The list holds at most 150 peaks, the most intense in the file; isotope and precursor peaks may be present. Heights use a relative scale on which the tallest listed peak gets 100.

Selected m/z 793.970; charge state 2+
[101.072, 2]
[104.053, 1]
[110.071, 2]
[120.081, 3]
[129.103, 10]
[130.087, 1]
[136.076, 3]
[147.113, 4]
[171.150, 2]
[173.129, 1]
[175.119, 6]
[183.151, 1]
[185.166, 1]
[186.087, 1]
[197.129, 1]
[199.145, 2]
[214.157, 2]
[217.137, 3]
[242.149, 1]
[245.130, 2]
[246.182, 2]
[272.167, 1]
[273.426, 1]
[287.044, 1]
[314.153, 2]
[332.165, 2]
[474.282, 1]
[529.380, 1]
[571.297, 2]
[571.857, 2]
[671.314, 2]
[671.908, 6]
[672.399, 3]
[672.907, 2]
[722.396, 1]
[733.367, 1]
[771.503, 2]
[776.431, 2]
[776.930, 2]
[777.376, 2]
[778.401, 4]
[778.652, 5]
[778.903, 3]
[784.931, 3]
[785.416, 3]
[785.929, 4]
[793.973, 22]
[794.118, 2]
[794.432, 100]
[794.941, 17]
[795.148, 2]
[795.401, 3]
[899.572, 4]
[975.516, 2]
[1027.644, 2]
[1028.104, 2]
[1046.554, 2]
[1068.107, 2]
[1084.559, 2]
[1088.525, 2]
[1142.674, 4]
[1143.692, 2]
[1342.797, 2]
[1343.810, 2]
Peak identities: Q immonium 101.07; M immonium 104.05; y1+ 175.12; a2+ 217.14; b2+ 245.13; b3-H2O+ 314.15; b3+ 332.17; y4+ 529.38; y9++ 571.86; y11++ 671.91; y6+ 771.50; y7+ 899.57; y8+ 1027.64; y9+ 1142.67; y11+ 1342.80; y11+ 13C 1343.81
Candidates, best first: {"MLSIDKQLEIIKR": 0.99}
PTMs: none | Molecular formula: C70H127N19O20S | Theoretical neutral mass: 1585.9225 Da | Matched intensity: 15% | Bond coverage: 8 of 12 | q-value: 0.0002 | Protein: Tyrosine--tRNA ligase (tyrS, A0A1M6F513) | Order not fixed by the main ion series: M1-L2, L8-E9, I10-K12

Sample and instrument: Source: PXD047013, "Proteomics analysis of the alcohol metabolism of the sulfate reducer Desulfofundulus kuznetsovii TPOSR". Sample from Desulfofundulus sp. TPOSR. Conditions of this sample: strain: TPOSR (DSM 110707); genome: GCF_011393055.1; material: cells; treatment: lactate (20 mM) as electron donor; time: mid-exponential phase. The proteins underwent trypsin digestion. MS2 spectra: HCD, acquired on Orbitrap Exploris 480.